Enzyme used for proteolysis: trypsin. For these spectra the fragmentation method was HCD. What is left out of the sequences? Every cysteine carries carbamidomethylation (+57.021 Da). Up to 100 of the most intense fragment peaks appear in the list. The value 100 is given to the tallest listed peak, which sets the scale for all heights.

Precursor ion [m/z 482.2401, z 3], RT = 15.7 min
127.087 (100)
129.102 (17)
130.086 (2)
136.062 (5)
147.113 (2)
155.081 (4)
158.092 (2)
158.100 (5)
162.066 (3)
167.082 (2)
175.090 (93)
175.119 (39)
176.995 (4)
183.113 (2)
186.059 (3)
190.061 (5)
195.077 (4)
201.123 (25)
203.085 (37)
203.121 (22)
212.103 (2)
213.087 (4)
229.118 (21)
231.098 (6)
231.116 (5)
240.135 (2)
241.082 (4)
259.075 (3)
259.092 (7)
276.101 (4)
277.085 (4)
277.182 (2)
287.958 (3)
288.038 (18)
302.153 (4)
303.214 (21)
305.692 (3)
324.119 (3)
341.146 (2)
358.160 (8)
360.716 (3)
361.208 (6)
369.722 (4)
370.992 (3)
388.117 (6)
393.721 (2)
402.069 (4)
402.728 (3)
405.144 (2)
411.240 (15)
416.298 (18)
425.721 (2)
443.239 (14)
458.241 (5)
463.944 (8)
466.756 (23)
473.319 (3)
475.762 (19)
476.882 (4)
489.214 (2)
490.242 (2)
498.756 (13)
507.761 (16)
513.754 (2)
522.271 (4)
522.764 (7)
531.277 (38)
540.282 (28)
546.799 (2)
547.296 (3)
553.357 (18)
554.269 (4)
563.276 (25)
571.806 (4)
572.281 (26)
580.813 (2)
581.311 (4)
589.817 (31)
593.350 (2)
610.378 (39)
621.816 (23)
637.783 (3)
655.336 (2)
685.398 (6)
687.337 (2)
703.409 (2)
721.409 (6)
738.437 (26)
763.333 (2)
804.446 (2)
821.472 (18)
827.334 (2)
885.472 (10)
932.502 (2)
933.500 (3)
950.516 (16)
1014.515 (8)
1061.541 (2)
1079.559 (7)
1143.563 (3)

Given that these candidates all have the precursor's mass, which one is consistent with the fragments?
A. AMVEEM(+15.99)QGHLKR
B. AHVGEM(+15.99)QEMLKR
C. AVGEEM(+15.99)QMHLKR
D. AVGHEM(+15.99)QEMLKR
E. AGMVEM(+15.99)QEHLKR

Choose A, AMVEEM(+15.99)QGHLKR. b and y ions with a match: 19 for A, 6 for B, 6 for C, 6 for D and 6 for E.

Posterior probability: 0.99
Peak labels: y1-NH3 = 158.09 | a2 = 175.09 | y1 = 175.12 | int. VE-CO = 201.12 | b2 = 203.09 | int. MV-CO = 203.12 | int. VE = 229.12 | int. EE-CO = 231.10 | int. MV = 231.12 | int. EE-H2O = 241.08 | int. EM(+15.99)-H2O = 259.08 | int. EE = 259.09 | int. M(+15.99)Q = 276.10 | int. EM(+15.99) = 277.09 | y4++ = 277.18 | b3 = 302.15 | y2 = 303.21 | y5++ = 305.69 | int. VEE = 358.16 | y6-NH3++ = 361.21 | y6++ = 369.72 | int. EM(+15.99)Q = 405.14 | y7-CH4SO++ = 411.24 | y3 = 416.30 | y7++ = 443.24 | y8-CH4SO++ = 475.76 | y8-H2O++ = 498.76 | y8++ = 507.76 | y9-CH4SO++ = 540.28 | y4 = 553.36 | y9-H2O++ = 563.28 | y9++ = 572.28 | y10-CH4SO++ = 589.82 | y5-NH3 = 593.35 | y5 = 610.38 | y10++ = 621.82 | y11-CH4SO++ = 655.34 | y11++ = 687.34 | y6-NH3 = 721.41 | y6 = 738.44 | y7-CH4SO = 821.47 | y7 = 885.47 | y8-CH4SO = 950.52 | y8 = 1014.52 | y9-CH4SO = 1079.56 | y9 = 1143.56